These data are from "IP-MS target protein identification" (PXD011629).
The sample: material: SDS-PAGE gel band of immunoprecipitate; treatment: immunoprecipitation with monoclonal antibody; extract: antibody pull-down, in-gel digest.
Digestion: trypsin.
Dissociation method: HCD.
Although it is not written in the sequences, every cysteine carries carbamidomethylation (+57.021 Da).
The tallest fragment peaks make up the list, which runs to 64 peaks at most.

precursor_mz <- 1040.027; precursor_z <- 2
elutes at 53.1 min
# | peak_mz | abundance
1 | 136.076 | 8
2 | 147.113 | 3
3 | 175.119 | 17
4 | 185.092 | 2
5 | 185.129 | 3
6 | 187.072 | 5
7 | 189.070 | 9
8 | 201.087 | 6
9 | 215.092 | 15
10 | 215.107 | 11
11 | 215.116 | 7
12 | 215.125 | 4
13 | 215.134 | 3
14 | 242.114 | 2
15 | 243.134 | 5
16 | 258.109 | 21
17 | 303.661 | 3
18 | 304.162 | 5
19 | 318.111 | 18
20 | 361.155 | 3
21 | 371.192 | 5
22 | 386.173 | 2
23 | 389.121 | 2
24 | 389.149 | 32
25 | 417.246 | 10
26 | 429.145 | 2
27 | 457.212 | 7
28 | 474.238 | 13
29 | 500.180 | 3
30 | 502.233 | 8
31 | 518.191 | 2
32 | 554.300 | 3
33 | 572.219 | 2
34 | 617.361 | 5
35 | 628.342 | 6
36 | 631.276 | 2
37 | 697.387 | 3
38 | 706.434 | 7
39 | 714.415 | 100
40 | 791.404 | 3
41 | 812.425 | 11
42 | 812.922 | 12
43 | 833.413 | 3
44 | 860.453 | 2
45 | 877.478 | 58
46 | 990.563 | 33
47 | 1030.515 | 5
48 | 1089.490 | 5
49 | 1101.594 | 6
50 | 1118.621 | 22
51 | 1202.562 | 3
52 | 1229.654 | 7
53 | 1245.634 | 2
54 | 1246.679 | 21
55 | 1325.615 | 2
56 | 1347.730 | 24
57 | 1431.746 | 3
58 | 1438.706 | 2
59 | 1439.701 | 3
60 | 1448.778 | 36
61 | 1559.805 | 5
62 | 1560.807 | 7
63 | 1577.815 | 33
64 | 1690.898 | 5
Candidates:
1. MGEAIETTQQLYPSLLER: 99%
Theoretical neutral mass: 2078.0354 Da; Backbone bonds with an ion: 15 of 17; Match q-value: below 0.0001; Order not fixed by the main ion series: M1-G2, S14-L15
Fragment ions:
714.415 → y6
877.478 → y7
1448.778 → y12
1577.815 → y13
990.563 → y8
389.149 → b4
1347.730 → y11
1118.621 → y9
1246.679 → y10
258.109 → int GEA
318.111 → b3
175.119 → y1
474.238 → a5
417.246 → y3
189.070 → b2
136.076 → imm Y
502.233 → b5
1560.807 → y13-H2O isotope
1229.654 → y10-NH3
201.087 → int EA
1101.594 → y9-NH3
1559.805 → y13-H2O
617.361 → y5
1089.490 → b10
371.192 → int GEAI
304.162 → y2
1690.898 → y14
243.134 → int IE
187.072 → int GE
1202.562 → b11
185.129 → int AI
697.387 → y6-NH3
1431.746 → y12-NH3
361.155 → a4
860.453 → y7-NH3
185.092 → int PS
631.276 → b6